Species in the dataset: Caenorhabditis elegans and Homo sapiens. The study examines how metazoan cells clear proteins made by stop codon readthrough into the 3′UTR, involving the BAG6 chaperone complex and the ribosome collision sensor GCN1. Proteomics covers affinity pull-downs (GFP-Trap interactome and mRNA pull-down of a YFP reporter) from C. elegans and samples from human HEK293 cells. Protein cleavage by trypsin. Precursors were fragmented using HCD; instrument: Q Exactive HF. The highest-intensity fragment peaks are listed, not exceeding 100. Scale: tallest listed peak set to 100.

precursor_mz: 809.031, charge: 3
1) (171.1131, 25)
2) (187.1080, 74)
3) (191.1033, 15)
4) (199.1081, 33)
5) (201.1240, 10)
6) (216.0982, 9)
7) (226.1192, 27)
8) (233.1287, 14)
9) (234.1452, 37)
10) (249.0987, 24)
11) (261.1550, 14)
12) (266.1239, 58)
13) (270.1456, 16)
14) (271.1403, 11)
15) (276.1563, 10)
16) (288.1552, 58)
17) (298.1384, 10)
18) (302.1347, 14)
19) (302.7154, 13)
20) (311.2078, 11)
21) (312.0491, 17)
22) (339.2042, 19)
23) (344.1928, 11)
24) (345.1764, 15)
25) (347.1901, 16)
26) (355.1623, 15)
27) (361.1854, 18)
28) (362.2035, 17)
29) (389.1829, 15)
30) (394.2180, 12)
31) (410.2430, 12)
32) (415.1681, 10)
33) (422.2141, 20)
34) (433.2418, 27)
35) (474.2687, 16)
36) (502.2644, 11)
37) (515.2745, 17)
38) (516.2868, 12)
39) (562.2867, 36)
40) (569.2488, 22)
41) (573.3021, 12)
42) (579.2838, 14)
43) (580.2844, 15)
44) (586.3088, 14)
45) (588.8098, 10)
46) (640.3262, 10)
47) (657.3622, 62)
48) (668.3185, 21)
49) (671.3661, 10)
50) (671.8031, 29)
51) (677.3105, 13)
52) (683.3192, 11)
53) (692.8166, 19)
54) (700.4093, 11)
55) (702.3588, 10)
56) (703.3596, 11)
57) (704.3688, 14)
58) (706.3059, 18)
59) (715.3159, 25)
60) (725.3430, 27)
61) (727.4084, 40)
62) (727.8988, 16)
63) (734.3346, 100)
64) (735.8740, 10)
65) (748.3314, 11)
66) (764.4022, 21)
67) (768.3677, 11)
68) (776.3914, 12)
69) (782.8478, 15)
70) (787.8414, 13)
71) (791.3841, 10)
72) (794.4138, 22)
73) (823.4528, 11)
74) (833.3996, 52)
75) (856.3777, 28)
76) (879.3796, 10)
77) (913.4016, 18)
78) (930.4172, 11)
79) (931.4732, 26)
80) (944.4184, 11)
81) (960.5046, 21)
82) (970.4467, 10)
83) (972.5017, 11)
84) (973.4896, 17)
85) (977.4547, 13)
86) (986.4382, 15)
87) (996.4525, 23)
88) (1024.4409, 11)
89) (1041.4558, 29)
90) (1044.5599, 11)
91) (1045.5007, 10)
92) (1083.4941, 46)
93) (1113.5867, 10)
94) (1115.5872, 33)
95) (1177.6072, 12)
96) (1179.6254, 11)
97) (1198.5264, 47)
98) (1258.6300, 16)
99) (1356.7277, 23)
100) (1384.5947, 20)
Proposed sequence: HQGVM[Oxidation]VGMGQK[Carboxymethyl]DSYVGDEAQSK
ID confidence: 75%
Alternatives: something else, 25%
Observed mass: 2424.071 Da
Annotated peaks: 216.0982 int QS, 234.1452 y2, 249.0987 b2-NH3, 266.1239 b2, 302.1347 int K[Carboxymethyl]D, 344.1928 y3-H2O, 345.1764 y3-NH3, 362.2035 y3, 394.2180 a4, 422.2141 b4, 433.2418 y4, 562.2867 y5, 569.2488 b5, 640.3262 a6, 668.3185 b6, 671.8031 b12++, 677.3105 y6, 692.8166 y12++, 706.3059 b13-H2O++, 715.3159 b13++, 725.3430 b7, 734.3346 y7, 748.3314 y13-NH3++, 787.8414 b14-H2O++, 833.3996 y8, 856.3777 b8, 879.3796 y16++, 913.4016 b9, 996.4525 y9, 1024.4409 b10-NH3, 1041.4558 b10, 1083.4941 y10, 1198.5264 y11